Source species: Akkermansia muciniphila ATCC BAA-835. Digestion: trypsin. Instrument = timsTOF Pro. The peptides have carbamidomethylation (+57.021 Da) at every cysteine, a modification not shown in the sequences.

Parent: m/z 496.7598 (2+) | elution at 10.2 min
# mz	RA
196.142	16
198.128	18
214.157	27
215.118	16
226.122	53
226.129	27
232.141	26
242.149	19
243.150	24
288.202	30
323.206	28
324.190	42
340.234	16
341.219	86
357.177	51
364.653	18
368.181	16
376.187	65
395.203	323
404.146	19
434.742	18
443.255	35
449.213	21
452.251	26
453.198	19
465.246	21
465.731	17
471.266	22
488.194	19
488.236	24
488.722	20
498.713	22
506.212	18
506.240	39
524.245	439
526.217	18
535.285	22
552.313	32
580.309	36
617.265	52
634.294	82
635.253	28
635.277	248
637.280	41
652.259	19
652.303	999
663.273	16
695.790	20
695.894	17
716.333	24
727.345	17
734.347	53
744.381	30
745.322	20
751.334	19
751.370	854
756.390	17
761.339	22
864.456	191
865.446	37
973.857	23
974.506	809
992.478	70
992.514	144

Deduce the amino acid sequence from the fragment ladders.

The uncharged mass of the precursor at m/z 496.7598 (2+) is 991.505 Da.

Stepping through the y ions from the C-terminus, beginning from water plus a proton (19.018):
y2 232.141: +213.123 = a gap that may be G + R, or N + V (this step gives no order)
y3 395.203: +163.062 = Y
y4 524.245: +129.042 = E
y5 652.303: +128.058 = Q
y6 751.370: +99.067 = V
y7 864.456: +113.086 = L/I
What is left from the last y ion to MH+: 128.06 = Q

b series from the N-terminal end, starting value H+ (1.007):
b2 242.149: +241.142 = a gap that may be L/I + Q (this step gives no order)
b3 341.219: +99.070 = V

Putting the steps together: QLVQEY<gap 213.123>. This is not a full sequence. L stands for leucine or isoleucine, which have the same mass.

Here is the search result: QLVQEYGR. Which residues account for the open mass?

213.123 Da is GR, whose residues add up to 213.123.
Calculated mass 991.509 Da; observed 991.505 Da.

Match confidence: very strong
Fragment ions:
- 652.303: y5
- 751.370: y6
- 524.245: y4
- 395.203: y3
- 635.277: y5-NH3
- 864.456: y7
- 992.514: p
- 341.219: b3
- 634.294: y5-H2O
- 376.187: y6 2+
- 734.347: y6-NH3
- 357.177: int(VQE)
- 324.190: b3-NH3
- 506.240: y4-H2O
- 580.309: b5-H2O
- 323.206: b3-H2O
- 214.157: a2
- 232.141: y2
- 452.251: b4-NH3
- 242.149: b2